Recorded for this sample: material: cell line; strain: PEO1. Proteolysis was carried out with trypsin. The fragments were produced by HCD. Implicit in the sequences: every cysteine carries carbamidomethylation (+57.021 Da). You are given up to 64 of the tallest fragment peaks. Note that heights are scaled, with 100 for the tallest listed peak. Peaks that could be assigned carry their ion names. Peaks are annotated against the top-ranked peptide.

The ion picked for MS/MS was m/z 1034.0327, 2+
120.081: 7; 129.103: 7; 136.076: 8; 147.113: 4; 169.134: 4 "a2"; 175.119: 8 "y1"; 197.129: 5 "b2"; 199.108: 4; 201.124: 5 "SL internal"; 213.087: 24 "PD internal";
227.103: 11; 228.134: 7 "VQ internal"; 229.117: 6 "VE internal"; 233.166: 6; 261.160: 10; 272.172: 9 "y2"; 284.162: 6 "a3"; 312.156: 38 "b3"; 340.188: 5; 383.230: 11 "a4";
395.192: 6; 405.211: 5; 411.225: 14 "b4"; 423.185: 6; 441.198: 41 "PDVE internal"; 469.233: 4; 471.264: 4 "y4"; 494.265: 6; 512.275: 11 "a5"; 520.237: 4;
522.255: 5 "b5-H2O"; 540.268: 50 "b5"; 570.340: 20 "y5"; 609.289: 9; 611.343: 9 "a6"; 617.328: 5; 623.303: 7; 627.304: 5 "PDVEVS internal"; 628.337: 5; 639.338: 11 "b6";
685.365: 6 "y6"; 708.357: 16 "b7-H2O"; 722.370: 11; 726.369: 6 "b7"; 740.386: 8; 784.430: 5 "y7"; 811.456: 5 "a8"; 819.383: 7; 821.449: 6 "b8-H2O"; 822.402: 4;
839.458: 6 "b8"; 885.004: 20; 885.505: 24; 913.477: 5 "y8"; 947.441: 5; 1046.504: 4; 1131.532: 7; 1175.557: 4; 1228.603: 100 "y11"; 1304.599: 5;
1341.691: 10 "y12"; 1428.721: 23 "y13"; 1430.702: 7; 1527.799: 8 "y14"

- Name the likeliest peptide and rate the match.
  VPDVEVSLPSMEVDVQAPR
Match confidence: 0.90